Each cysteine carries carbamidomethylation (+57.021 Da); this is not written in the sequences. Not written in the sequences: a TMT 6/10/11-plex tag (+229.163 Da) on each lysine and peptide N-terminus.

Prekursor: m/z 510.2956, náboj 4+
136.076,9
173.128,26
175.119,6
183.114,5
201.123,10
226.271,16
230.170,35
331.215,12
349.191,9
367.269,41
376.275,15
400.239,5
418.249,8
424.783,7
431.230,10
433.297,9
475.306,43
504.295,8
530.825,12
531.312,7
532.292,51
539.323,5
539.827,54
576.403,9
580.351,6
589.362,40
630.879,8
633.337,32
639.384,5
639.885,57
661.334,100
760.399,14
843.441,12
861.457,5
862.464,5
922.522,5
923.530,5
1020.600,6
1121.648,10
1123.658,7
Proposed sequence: TSNEVTVETDKK
Reliability: near certain
Chemical formula: C79[13C]12H155N18[15N]3O30; Share of listed intensity explained: 85%; Bonds covered: 11 of 11; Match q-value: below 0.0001; Species: Homo sapiens; Measured neutral mass: 2037.153 Da
Annotation: b4 661.334, y7(2+) 639.885, y5(2+) 539.827, b3 532.292, y4(2+) 475.306, y2(2+) 367.269, y6(2+) 589.362, whole tag 230.170, a4 633.337, int. VT-CO 173.128, y1 376.275, b5 760.399, y5-H2O(2+) 530.825, b1 331.215, b6-H2O 843.441, int. VT 201.123, b2 418.249, y7-H2O(2+) 630.879, a3 504.295, y3(2+) 424.783, y5-NH3(2+) 531.312, y6-H2O(2+) 580.351, b6 isotope 862.464, int. VT-H2O 183.114, b6 861.457, b2-H2O 400.239

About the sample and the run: The sample was sourced from Homo sapiens. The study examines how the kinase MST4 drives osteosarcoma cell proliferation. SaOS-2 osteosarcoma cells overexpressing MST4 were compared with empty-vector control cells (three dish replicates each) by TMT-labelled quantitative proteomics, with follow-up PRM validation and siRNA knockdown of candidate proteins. Sample details: strain: SaOS-2; material: osteosarcoma cells; tmt mix: MST4 overexpression and empty vector control, three replicates each. Proteins were cut into peptides with trypsin. Peptides were fragmented with HCD and the spectra were recorded on Orbitrap Fusion.